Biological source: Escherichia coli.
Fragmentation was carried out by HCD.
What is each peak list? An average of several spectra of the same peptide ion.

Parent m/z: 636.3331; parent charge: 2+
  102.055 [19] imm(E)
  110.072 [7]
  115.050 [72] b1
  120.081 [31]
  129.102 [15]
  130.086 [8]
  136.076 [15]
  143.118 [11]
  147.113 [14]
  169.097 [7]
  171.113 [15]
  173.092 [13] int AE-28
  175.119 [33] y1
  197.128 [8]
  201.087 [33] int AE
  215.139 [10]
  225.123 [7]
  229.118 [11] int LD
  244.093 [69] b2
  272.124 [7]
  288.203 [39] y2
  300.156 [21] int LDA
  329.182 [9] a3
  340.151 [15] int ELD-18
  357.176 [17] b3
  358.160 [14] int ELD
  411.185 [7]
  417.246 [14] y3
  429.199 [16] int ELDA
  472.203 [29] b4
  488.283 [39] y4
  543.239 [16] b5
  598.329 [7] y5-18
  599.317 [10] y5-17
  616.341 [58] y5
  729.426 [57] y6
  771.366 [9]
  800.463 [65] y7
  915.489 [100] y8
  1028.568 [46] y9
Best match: [Carbamyl]-AELDALQAEIR (very strong, 99%)
Mods: carbamylation on the N-terminus
Calculated monoisotopic mass: 1270.6517 Da
Bond coverage: 10 of 10
Protein's organism: Escherichia coli
Stretches of unproven order: none